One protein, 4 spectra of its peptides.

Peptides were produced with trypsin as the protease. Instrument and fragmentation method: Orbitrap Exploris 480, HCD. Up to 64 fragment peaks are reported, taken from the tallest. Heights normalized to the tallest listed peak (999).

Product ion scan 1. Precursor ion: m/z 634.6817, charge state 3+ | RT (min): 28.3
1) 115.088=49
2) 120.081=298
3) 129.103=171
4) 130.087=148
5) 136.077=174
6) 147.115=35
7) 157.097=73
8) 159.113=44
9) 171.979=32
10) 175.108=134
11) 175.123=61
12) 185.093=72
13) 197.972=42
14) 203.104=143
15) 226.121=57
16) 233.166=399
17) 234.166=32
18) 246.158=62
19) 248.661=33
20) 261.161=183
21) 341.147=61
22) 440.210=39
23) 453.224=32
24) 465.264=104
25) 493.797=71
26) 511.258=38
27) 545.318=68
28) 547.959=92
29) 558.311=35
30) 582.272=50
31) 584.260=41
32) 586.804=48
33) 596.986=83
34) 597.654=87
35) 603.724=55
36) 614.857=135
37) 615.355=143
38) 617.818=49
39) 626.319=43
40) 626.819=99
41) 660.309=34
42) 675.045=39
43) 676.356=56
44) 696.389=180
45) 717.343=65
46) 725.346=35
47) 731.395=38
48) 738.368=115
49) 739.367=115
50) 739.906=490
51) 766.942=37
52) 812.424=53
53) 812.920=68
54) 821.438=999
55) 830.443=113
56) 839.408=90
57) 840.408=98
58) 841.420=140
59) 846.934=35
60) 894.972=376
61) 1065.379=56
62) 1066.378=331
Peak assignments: 175.123 [y1], 246.158 [y2], 493.797 [y8^2], 558.311 [y9^2], 614.857 [y10^2], 696.389 [y11^2], 739.906 [y12^2], 821.438 [y13^2], 547.959 [y13^3], 894.972 [y14^2], 596.986 [y14^3], 261.161 [b2], 511.258 [b4], 731.395 [y12-NH3^2], 812.920 [y13-NH3^2], 233.166 [a2], 120.081 [Imm-F], 136.077 [Imm-Y], 615.355 [y10^2+i]
Suggested sequence: IFYSYIEKEVVREAR, 99%

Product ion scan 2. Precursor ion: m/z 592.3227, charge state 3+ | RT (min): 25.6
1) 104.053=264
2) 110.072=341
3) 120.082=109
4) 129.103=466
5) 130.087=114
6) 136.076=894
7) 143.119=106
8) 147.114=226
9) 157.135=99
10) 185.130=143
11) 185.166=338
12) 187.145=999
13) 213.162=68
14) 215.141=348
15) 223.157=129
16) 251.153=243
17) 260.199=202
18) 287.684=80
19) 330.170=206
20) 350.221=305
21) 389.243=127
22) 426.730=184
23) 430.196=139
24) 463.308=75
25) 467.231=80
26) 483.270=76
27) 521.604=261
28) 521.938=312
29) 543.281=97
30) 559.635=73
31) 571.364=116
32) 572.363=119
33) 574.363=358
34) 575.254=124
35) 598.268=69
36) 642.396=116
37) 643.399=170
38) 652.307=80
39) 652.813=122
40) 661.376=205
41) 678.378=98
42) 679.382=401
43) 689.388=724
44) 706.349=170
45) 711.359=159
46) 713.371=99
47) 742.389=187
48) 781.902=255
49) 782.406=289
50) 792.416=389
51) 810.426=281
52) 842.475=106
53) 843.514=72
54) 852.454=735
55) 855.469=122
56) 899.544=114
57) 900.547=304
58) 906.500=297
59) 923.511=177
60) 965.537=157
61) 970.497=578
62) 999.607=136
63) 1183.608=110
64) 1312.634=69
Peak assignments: 147.114 [y1], 260.199 [y2], 389.243 [y3], 574.363 [y5], 287.684 [y5^2], 689.388 [y6], 852.454 [y7], 426.730 [y7^2], 965.537 [y8], 483.270 [y8^2], 1183.608 [y10], 713.371 [y12^2], 781.902 [y13^2], 521.604 [y13^3], 213.162 [b2], 350.221 [b3], 463.308 [b4], 679.382 [b6], 810.426 [b7], 923.511 [b8], 129.103 [y1-H2O], 130.087 [y1-NH3], 661.376 [b6-H2O], 792.416 [b7-H2O], 185.166 [a2], 223.157 [int IH-CO], 251.153 [int IH], 330.170 [int IES], 430.196 [int DGKE], 467.231 [int HIES], 104.053 [Imm-M], 110.072 [Imm-H], 136.076 [Imm-Y], 521.938 [y13^3+i], 782.406 [y13^2+i]
Suggested sequence: VIHIESMLYDGKEIK, 99%

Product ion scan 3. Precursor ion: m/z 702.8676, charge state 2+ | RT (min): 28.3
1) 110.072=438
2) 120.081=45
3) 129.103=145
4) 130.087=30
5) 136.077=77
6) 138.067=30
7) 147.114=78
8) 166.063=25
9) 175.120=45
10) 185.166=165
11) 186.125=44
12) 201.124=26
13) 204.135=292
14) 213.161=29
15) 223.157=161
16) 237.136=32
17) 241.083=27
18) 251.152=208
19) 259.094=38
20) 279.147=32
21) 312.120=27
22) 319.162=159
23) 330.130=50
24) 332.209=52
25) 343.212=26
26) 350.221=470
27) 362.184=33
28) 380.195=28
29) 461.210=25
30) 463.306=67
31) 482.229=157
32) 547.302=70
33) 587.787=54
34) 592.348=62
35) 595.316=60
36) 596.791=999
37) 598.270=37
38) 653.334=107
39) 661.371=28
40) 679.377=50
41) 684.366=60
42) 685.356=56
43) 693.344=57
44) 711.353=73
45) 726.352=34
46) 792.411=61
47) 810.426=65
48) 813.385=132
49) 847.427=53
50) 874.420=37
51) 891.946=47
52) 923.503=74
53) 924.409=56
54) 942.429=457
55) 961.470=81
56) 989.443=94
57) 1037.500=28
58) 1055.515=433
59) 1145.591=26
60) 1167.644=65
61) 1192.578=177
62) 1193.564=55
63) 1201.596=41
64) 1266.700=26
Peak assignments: 147.114 [y1], 204.135 [y2], 319.162 [y3], 482.229 [y4], 595.316 [y5], 726.352 [y6], 813.385 [y7], 942.429 [y8], 1055.515 [y9], 1192.578 [y10], 596.791 [y10^2], 653.334 [y11^2], 213.161 [b2], 350.221 [b3], 463.306 [b4], 592.348 [b5], 679.377 [b6], 810.426 [b7], 923.503 [b8], 1201.596 [b10], 129.103 [y1-H2O], 130.087 [y1-NH3], 186.125 [y2-H2O], 924.409 [y8-H2O], 1037.500 [y9-H2O], 587.787 [y10-H2O^2], 332.209 [b3-H2O], 661.371 [b6-H2O], 792.411 [b7-H2O], 185.166 [a2], 223.157 [int IH-CO], 251.152 [int IH], 362.184 [int HIE-H2O], 380.195 [int HIE], 461.210 [int IESM], 110.072 [Imm-H], 136.077 [Imm-Y]
Suggested sequence: VIHIESMLYDGK, 99%

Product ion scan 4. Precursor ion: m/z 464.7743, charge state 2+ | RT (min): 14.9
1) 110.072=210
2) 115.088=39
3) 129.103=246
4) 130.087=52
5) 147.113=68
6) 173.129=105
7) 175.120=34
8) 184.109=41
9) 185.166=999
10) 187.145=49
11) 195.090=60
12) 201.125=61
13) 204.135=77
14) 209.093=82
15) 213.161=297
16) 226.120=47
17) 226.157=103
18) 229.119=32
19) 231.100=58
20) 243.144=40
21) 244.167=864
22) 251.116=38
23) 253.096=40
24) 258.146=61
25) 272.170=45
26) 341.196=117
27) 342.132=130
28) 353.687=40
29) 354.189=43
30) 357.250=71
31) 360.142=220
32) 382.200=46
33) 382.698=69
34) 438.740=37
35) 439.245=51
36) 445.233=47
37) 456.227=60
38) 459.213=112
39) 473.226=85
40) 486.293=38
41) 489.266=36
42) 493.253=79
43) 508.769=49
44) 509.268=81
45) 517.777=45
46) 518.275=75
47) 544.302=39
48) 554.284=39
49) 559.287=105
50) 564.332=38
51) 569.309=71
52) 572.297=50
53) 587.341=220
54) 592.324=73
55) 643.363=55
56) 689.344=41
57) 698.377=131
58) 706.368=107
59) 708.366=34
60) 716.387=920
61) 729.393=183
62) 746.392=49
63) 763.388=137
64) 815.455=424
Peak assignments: 147.113 [y1], 244.167 [y2], 357.250 [y3], 486.293 [y4], 587.341 [y5], 716.387 [y6], 815.455 [y7], 213.161 [b2], 572.297 [b5], 129.103 [y1-H2O], 130.087 [y1-NH3], 226.157 [y2-H2O], 698.377 [y6-H2O], 554.284 [b5-H2O], 185.166 [a2], 544.302 [a5], 201.125 [int VE-CO], 229.119 [int VE], 231.100 [int ET], 342.132 [int ETE-H2O], 360.142 [int ETE], 459.213 [int VETE], 473.226 [int ETEI]
Suggested sequence: IVETEIPK, 99%

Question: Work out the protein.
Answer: Uncharacterized protein (C3Y92_06790, A0A4P6HIQ8, Solidesulfovibrio carbinolicus).

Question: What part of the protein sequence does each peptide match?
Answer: IFYSYIEKEVVREAR (14-28), IVETEIPK (131-138), VIHIESMLYDGK (149-160), VIHIESMLYDGKEIK (149-163).

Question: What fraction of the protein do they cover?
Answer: The sequence coverage is 38 of 184 residues, equal to 21%.